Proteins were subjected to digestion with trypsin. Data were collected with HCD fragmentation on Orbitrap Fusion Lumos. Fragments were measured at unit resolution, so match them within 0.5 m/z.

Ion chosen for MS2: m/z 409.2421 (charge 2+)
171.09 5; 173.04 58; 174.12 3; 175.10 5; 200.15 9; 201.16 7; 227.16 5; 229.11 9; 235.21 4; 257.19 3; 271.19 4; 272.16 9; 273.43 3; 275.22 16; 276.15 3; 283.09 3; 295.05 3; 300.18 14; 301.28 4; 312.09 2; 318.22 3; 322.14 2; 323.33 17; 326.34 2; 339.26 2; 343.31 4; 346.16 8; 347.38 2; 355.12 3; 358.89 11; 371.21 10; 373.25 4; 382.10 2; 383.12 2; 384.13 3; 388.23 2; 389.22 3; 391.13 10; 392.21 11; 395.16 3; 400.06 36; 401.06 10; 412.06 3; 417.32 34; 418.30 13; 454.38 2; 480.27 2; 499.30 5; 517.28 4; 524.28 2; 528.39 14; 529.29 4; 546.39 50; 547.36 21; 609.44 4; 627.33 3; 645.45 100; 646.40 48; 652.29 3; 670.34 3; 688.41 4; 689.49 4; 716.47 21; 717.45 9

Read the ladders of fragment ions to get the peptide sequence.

Since the precursor at m/z 409.2421 has charge 2+, its neutral mass is 816.470 Da.

y series, reading in from the C-terminus, initial value water plus a proton (19.018):
y2 275.22: +256.20 = perhaps K/Q + K/Q
y3 346.16: +70.94 = A
y4 417.32: +71.16 = A
y5 546.39: +129.07 = E
y6 645.45: +99.06 = V
y7 716.47: +71.02 = A
Delta (MH+ - last y): 101.01 = T

Series: b; read from: N-terminus; start: a proton (1.007):
b2 173.04: +172.03 = tentatively A + T, or D + G, order unknown
b3 272.16: +99.12 = V

These singly charged ions give only part of the sequence: TAVEAA<256.20>.

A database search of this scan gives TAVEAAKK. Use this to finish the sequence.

The gap of 256.20 is KK, calculated 256.190.
Its calculated mass is 816.471 Da, and the precursor gives 816.470.

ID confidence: high
Assignments: b2 at 173.04, y2-H2O at 257.19, b3 at 272.16, y2 at 275.22, y6²⁺ at 323.33, y3 at 346.16, y7²⁺ at 358.89, a4 at 373.25, b4-H2O at 383.12, parent-H2O²⁺ at 400.06, y4 at 417.32, y4 13C at 418.30, y5-H2O at 528.39, y5 at 546.39, y5 13C at 547.36, y6 at 645.45, y6 13C at 646.40, y7 at 716.47, y7 13C at 717.45